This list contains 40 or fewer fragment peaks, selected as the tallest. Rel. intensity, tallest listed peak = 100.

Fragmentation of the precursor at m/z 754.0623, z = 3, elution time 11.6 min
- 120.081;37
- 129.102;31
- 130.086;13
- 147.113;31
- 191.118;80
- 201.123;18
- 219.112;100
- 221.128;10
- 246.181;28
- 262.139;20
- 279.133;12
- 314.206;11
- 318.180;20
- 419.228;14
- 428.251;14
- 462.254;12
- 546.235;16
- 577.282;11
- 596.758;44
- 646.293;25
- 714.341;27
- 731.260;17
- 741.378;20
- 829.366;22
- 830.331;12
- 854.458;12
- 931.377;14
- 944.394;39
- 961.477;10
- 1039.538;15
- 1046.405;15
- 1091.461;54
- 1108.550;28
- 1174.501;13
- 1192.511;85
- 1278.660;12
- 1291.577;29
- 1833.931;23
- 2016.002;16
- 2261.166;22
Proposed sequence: KGELPSELQGIFDKEEVDVK
Chance of being right: 90%
Runners-up: none
Formula: C100H162N24O35 | Explained intensity: 27% | Cleavages seen: 9 of 19 | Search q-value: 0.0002 | Residues the ladder does not order: K1-L4, P5-E7, D13-D18
Fragment assignments:
- 120.081: F immonium
- 129.102: y1-H2O
- 130.086: y1-NH3
- 147.113: y1
- 246.181: y2
- 318.180: int GIF
- 419.228: b8-NH3++
- 428.251: b4
- 741.378: b7
- 854.458: b8
- 961.477: y8
- 1039.538: b10
- 1108.550: y9
- 1278.660: y11

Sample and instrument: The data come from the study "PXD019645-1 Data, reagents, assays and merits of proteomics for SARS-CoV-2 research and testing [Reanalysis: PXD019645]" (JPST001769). The data also served to build spectral libraries for DIA and PRM assays of SARS-CoV-2 proteins. Digestion of the proteins employed trypsin. What were the spectra measured on? Orbitrap Fusion Lumos.